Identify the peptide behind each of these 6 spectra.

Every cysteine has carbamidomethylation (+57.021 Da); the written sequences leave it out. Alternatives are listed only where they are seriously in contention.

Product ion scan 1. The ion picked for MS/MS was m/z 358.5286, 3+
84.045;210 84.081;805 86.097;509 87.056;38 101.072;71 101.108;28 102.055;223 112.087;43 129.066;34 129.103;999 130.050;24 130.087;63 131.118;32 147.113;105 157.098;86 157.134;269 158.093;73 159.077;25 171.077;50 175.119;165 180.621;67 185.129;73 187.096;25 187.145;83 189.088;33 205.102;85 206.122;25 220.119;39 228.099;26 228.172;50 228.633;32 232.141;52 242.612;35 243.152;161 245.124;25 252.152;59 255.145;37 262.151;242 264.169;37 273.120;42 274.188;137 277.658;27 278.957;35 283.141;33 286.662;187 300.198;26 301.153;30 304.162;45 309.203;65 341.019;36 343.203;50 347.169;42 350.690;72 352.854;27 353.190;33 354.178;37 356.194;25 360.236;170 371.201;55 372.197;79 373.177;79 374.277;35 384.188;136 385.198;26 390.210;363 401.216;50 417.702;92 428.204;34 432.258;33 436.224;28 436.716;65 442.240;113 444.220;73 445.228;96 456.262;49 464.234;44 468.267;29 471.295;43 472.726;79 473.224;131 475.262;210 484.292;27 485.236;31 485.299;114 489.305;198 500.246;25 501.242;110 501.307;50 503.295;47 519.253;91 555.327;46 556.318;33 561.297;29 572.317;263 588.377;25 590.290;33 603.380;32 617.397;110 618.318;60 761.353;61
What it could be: {"AIKGNAEQSR": "90%"}
Modified residues: none
Elemental formula: C43H76N16O16
Neutral mass: 1072.564 Da
Residues whose order the peaks leave open: A1-I2, G4-N5
Assignments: 84.045 (immonium E-H2O); 84.081 (immonium K-NH3); 86.097 (immonium L/I); 87.056 (immonium N); 101.072 (immonium Q); 101.108 (immonium K); 102.055 (immonium E); 112.087 (immonium R-NH3); 157.134 (a2); 158.093 (y1-NH3); 175.119 (y1); 185.129 (b2); 187.096 (y3-NH3++); 245.124 (y2-NH3); 262.151 (y2); 352.854 (p-NH3+++); 353.190 (p-NH3+++ 13C); 372.197 (y3-H2O); 390.210 (y3); 436.224 (y8-H2O++); 436.716 (y8-NH3++); 445.228 (y8++); 484.292 (b5); 501.242 (y4-H2O); 519.253 (y4); 555.327 (b6); 590.290 (y5); 761.353 (y7)
Probable co-eluting peptide: KTGNTPDGRK (3+), giving 147.113 (y1); 360.236 (y3); 401.216 (b4); 475.262 (y4); 572.317 (y5)

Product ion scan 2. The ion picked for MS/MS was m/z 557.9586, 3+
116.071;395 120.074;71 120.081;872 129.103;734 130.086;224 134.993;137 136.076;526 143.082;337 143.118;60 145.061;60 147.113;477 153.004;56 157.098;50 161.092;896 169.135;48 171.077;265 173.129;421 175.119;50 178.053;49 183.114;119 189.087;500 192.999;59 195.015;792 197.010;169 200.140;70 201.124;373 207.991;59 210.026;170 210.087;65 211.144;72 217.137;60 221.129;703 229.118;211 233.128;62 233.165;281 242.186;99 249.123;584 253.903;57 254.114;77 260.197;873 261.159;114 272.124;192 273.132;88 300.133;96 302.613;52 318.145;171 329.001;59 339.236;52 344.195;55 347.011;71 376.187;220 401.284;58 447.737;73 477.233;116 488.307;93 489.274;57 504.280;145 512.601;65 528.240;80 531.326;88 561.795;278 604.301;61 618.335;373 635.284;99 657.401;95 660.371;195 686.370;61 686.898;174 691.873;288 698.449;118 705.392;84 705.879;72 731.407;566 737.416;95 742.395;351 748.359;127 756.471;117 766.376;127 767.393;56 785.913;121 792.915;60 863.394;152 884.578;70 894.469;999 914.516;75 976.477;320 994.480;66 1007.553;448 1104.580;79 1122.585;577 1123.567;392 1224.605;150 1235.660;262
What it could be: {"TSTFLDIYAERDLK": "99%"}
Modified residues: none
Elemental formula: C75H118N18O25
Source protein: Formate acetyltransferase (pflB, Q99WZ7)
Location: 275-288
Neutral mass: 1670.854 Da
Residues whose order the peaks leave open: R11-D12
Assignments: 120.081 (immonium F); 129.103 (y1-H2O); 130.086 (y1-NH3); 136.076 (immonium Y); 147.113 (y1); 161.092 (a2); 171.077 (b2-H2O); 189.087 (b2); 201.124 (int(LD-CO)); 221.129 (int(TF-CO)); 229.118 (int(LD)); 233.165 (int(FL-CO)); 242.186 (y2-H2O); 249.123 (int(TF)); 260.197 (y2); 261.159 (int(FL)); 272.124 (b3-H2O); 376.187 (int(FLD)); 447.737 (y7++); 477.233 (int(TFLD)); 489.274 (int(FLDI)); 504.280 (y8++); 531.326 (y4); 561.795 (y9++); 618.335 (y10++); 660.371 (y5); 691.873 (y11++); 731.407 (y6); 742.395 (y12++); 785.913 (y13++); 894.469 (y7); 994.480 (b9-H2O); 1007.553 (y8); 1104.580 (y9-H2O); 1122.585 (y9); 1235.660 (y10)

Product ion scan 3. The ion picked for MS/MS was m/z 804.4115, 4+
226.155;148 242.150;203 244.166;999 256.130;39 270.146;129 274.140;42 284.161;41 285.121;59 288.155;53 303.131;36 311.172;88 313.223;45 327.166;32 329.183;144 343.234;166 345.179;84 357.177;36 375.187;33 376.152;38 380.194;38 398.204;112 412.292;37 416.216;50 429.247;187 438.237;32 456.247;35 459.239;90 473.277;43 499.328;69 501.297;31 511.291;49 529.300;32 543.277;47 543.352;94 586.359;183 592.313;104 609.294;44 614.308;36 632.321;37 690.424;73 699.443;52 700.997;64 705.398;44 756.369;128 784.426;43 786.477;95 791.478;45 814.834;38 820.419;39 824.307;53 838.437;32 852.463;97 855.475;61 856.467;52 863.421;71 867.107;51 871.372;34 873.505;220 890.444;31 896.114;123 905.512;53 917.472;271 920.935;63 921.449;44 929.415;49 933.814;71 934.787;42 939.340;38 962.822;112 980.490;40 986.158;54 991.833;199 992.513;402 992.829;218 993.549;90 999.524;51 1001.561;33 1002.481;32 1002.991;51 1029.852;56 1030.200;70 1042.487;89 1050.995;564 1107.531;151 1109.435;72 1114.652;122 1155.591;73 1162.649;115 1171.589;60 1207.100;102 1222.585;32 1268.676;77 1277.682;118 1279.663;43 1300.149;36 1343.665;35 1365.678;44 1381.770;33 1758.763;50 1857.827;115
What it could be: {"GALSSLSSVAKIPYDCCKDGISNTFSIVPK": "99%"}
Modified residues: only the fixed ones
Elemental formula: C140H228N36O46S2
Source protein: Formate acetyltransferase (pflB, Q99WZ7)
Location: 638-667
Neutral mass: 3213.617 Da
Residues whose order the peaks leave open: G1-L3, S8-V9, P13-Y14, C16-K18, G20-S22, S26-I27, P29-K30
Assignments: 226.155 (y2-H2O); 242.150 (b3); 244.166 (y2); 256.130 (int(SSV-H2O)); 270.146 (int(LSS-H2O)); 274.140 (int(SSV)); 285.121 (int(SNT-H2O)); 288.155 (int(LSS)); 303.131 (int(SNT)); 311.172 (b4-H2O); 313.223 (int(AKI)); 329.183 (b4); 343.234 (y3); 345.179 (int(SSVA)); 375.187 (int(SSLS)); 376.152 (int(PYD)); 398.204 (b5-H2O); 412.292 (int(VAKI)); 416.216 (b5); 511.291 (b6-H2O); 529.300 (b6); 543.352 (y5); 690.424 (y6); 700.997 (y18+++); 784.426 (b9-H2O); 791.478 (y7); 824.307 (int(PYDCCK)); 863.421 (y15++); 867.107 (y23+++); 896.114 (y24+++); 905.512 (y8); 920.935 (y16++); 933.814 (y25+++); 962.822 (y26+++); 991.833 (y27+++); 1001.561 (b11); 1042.487 (y18-NH3++); 1050.995 (y18++); 1107.531 (y19++); 1114.652 (b12); 1162.649 (y11); 1171.589 (y20++); 1207.100 (y21++); 1277.682 (y12); 1300.149 (y23++); 1343.665 (y24++)

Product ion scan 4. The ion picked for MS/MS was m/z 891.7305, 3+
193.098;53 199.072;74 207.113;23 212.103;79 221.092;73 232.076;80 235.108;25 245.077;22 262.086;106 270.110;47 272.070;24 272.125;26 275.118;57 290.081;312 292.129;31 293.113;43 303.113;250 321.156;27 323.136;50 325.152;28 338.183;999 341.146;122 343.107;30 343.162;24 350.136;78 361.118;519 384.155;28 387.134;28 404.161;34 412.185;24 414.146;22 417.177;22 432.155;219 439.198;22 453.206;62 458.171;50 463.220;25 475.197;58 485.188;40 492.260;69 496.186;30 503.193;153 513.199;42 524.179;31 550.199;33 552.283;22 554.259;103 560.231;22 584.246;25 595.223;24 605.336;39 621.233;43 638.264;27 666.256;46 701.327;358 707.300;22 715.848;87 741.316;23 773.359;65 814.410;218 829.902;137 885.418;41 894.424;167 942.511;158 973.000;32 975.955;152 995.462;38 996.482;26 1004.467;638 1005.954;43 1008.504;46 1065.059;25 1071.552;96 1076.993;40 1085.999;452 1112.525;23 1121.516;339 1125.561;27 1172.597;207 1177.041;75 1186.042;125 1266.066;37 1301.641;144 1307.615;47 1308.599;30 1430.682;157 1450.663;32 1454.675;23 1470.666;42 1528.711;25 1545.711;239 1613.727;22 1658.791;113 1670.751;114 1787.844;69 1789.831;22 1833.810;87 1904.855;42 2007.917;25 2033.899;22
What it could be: {"AACEAYGYELDEETEKIFTDYR": "99%"}
Modified residues: only the fixed ones
Elemental formula: C117H169N27O43S
Source protein: Formate acetyltransferase (pflB, Q99WZ7)
Location: 121-142
Neutral mass: 2672.170 Da
Residues whose order the peaks leave open: A1-C3, Y21-R22
Assignments: 193.098 (int(YG-CO)); 207.113 (int(AY-CO)); 221.092 (int(YG)); 232.076 (int(AC)); 235.108 (int(AY)); 245.077 (int(DE)); 262.086 (int(CE-CO)); 272.070 (int(CE-H2O)); 275.118 (a3); 290.081 (int(CE)); 292.129 (int(AYG)); 293.113 (int(YE)); 303.113 (b3); 321.156 (y2-NH3); 338.183 (y2); 343.107 (int(ACE-H2O)); 350.136 (int(GYE)); 361.118 (int(ACE)); 384.155 (int(YGY)); 404.161 (a4); 414.146 (b4-H2O); 432.155 (b4); 453.206 (y3); 463.220 (int(GYEL)); 475.197 (a5); 485.188 (b5-H2O); 503.193 (b5); 513.199 (int(YGYE)); 524.179 (int(CEAY)); 554.259 (y4); 638.264 (a6); 666.256 (b6); 701.327 (y5); 715.848 (y11++); 773.359 (y12++); 814.410 (y6); 829.902 (y13++); 885.418 (y14-H2O++); 894.424 (y14++); 942.511 (y7); 975.955 (y15++); 995.462 (y16-H2O++); 1004.467 (y16++); 1071.552 (y8); 1076.993 (y17-H2O++); 1085.999 (y17++); 1121.516 (y18++); 1172.597 (y9); 1177.041 (y19-H2O++); 1186.042 (y19++); 1301.641 (y10); 1430.682 (y11); 1545.711 (y12); 1658.791 (y13); 1787.844 (y14); 2007.917 (y16)

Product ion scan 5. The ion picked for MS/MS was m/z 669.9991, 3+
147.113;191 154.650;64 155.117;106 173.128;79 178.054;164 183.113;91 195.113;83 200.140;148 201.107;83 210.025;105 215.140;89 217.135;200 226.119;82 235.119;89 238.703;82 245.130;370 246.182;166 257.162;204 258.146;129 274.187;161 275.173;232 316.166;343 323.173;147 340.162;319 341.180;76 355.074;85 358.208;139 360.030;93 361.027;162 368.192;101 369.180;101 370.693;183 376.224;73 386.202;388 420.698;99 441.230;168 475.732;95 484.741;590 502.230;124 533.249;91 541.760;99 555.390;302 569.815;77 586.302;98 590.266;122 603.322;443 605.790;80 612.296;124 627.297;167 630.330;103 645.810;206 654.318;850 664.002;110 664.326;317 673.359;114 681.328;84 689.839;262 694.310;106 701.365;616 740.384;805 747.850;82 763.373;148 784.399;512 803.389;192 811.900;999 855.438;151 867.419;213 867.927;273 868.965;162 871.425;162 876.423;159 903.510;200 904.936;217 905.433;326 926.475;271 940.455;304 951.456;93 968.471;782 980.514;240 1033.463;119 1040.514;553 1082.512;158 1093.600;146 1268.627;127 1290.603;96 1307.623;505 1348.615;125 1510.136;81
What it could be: {"KAGEPFAPGANPMHGRDQK": "99%"}
Modified residues: none
Elemental formula: C86H134N28O26S
Source protein: Formate acetyltransferase (pflB, Q99WZ7)
Location: 619-637
Neutral mass: 2006.975 Da
Residues whose order the peaks leave open: G15-D17
Assignments: 147.113 (y1); 183.113 (b2-NH3); 200.140 (b2); 217.135 (int(PF-CO)); 226.119 (int(APG)); 245.130 (int(PF)); 257.162 (b3); 258.146 (y2-NH3); 275.173 (y2); 316.166 (int(PFA)); 340.162 (int(PGAN)); 358.208 (a4); 368.192 (b4-H2O); 369.180 (b4-NH3); 370.693 (y6++); 386.202 (b4); 475.732 (y8-H2O++); 484.741 (y8++); 533.249 (y9-NH3++); 541.760 (y9++); 586.302 (y5-NH3); 603.322 (y5); 605.790 (y11++); 630.330 (b6); 645.810 (y12-NH3++); 654.318 (y12++); 664.002 (p-H2O+++); 664.326 (p-NH3+++); 681.328 (y13-NH3++); 689.839 (y13++); 694.310 (int(PMHGRD)); 701.365 (b7); 740.384 (y6); 763.373 (y14++); 803.389 (y15-NH3++); 811.900 (y15++); 855.438 (b9); 867.419 (b17++); 867.927 (b17++ 13C); 871.425 (y7); 876.423 (y16++); 904.936 (y17++); 905.433 (y17++ 13C); 926.475 (b10); 940.455 (y18++); 951.456 (y8-NH3); 968.471 (y8); 1040.514 (b11); 1082.512 (y9); 1268.627 (b13); 1290.603 (y12-NH3); 1307.623 (y12)

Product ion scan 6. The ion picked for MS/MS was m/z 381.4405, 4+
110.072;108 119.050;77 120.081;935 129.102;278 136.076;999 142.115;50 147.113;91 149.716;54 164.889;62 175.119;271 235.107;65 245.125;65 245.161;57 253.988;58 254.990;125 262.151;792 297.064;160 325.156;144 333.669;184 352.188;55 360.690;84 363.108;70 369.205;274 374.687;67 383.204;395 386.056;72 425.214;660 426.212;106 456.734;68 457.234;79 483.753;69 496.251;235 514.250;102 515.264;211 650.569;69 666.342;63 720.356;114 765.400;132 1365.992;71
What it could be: {"KTHNQGVFDAYSR": "99%"}
Modified residues: none
Elemental formula: C66H99N21O21
Source protein: Formate acetyltransferase (pflB, Q99WZ7)
Location: 143-155
Neutral mass: 1521.733 Da
Residues whose order the peaks leave open: K1-G6
Assignments: 110.072 (immonium H); 120.081 (immonium F); 136.076 (immonium Y); 175.119 (y1); 235.107 (int(AY)); 245.125 (y2-NH3); 262.151 (y2); 325.156 (b6-NH3++); 333.669 (b6++); 374.687 (b7-NH3++); 383.204 (b7++); 425.214 (y3); 456.734 (b8++); 457.234 (b8++ 13C); 496.251 (y4); 514.250 (b9++); 765.400 (b7)

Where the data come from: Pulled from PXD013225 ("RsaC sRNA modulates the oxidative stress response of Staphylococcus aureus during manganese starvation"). Sampled organism(s): Staphylococcus aureus. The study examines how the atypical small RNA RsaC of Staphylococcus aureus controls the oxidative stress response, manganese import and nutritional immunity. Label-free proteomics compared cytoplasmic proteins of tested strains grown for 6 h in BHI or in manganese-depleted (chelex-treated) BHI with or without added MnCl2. The sample: material: cytoplasmic proteins; method: label-free nanoLC-MS/MS. The protease used was trypsin.